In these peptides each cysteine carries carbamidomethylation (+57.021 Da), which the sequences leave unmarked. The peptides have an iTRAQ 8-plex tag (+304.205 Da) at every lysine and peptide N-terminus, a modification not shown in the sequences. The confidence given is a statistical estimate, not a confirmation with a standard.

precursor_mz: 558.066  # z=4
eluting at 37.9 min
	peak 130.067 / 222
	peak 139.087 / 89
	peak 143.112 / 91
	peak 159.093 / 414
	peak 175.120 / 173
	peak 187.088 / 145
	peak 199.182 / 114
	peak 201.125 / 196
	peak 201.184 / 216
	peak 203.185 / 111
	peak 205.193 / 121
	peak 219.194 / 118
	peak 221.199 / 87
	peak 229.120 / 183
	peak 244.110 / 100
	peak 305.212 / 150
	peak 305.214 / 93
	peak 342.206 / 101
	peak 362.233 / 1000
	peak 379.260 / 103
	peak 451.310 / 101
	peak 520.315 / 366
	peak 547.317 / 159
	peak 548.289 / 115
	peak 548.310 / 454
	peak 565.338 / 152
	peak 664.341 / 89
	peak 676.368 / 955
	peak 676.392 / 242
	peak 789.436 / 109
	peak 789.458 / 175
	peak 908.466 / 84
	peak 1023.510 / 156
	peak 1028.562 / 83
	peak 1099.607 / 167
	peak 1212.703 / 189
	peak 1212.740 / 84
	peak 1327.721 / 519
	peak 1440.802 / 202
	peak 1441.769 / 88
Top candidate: GWQLIDLAEEYKR (confidence 0.99)
Calculated mass: 2228.2415 Da | Bonds covered: 9 of 12 | Neutral mass: 2228.235 Da
Annotation:
m/z 362.233: b1
m/z 676.368: b3
m/z 1327.721: y8
m/z 548.310: b2
m/z 159.093: Imm-W
m/z 520.315: a2
m/z 1440.802: y9
m/z 201.125: internal ID-CO
m/z 1212.703: y7
m/z 229.120: internal ID
m/z 789.458: b4
m/z 175.120: y1
m/z 1099.607: y6
m/z 305.212: tag ion
m/z 342.206: internal LID
m/z 1441.769: b10-H2O
m/z 1028.562: y5

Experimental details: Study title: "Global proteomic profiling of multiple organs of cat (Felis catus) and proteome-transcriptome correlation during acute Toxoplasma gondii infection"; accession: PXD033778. Sample species: Felis catus. The peptides come from proteins digested with trypsin. The instrument used was TripleTOF 5600.